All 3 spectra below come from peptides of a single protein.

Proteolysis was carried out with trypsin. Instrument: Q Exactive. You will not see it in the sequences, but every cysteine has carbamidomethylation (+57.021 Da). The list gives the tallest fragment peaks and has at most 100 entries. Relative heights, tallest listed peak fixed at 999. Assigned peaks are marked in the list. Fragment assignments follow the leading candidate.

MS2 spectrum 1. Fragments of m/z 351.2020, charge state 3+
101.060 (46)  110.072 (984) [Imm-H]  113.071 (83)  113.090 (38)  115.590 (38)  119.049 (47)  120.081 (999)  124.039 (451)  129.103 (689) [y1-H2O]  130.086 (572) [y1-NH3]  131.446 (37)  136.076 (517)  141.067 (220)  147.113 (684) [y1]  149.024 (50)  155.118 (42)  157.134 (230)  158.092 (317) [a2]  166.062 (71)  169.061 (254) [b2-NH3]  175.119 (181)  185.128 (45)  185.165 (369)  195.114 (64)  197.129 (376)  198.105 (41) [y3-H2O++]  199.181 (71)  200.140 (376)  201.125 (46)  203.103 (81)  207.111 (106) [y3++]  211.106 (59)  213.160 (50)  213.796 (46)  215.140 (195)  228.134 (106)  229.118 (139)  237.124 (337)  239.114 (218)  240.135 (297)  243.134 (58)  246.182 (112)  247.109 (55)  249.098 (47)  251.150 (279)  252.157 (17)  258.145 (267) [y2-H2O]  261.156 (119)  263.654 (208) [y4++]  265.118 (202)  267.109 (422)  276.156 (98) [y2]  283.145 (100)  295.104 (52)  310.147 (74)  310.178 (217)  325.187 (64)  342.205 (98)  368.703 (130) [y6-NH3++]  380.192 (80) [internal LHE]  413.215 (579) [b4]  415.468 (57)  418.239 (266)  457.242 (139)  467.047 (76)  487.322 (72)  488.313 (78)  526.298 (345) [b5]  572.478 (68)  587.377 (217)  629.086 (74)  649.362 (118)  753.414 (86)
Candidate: NAINLLHEK
Posterior probability: 99%

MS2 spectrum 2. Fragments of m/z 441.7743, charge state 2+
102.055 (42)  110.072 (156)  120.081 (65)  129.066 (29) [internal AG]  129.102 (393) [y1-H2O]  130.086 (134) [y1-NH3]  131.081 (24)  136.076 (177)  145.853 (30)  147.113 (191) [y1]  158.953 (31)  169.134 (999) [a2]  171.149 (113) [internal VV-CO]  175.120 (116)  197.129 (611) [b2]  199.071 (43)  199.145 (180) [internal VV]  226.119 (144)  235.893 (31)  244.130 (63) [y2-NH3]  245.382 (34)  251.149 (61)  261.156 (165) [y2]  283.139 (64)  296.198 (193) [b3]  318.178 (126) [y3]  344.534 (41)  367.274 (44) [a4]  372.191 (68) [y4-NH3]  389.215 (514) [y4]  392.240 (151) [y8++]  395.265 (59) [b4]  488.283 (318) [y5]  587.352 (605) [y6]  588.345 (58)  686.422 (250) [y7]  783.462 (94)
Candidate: VPVVVAGNK
Posterior probability: 99%

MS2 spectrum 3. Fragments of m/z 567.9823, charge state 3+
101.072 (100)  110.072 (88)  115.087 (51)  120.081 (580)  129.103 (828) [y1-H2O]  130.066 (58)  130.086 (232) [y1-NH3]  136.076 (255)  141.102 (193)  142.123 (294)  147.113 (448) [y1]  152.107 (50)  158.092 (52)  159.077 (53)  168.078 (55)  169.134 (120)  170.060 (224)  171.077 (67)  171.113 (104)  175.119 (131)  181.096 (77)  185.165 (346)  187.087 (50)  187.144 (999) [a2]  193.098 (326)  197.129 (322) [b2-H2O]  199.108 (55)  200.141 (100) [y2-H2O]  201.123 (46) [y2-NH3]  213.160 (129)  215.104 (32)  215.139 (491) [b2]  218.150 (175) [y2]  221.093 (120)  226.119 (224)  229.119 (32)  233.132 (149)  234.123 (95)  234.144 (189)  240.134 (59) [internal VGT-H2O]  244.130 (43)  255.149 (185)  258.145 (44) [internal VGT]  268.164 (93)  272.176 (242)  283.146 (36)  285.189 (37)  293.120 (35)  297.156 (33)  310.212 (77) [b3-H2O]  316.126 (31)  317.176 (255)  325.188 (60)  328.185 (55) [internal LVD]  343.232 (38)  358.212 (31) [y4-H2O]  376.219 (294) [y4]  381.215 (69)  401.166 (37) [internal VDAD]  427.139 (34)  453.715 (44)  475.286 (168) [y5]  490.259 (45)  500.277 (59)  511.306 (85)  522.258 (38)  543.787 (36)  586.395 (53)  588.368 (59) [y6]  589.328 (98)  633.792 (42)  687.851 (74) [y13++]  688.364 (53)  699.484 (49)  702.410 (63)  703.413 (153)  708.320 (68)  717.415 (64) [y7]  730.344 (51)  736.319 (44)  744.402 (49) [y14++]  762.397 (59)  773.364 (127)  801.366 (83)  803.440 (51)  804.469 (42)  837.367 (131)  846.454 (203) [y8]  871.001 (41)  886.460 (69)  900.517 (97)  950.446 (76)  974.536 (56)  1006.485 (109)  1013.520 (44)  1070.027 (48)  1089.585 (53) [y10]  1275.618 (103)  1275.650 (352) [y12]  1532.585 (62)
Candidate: ITLVDADKEEIVGTAK
Posterior probability: 99%

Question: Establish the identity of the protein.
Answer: Glutamate mutase (mutL2, S5ZZA6, Treponema pedis).

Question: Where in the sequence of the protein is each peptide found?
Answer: ITLVDADKEEIVGTAK (16-31), NAINLLHEK (46-54), VPVVVAGNK (153-161).

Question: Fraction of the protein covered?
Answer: The protein has 459 residues and they cover 34 of them (7%).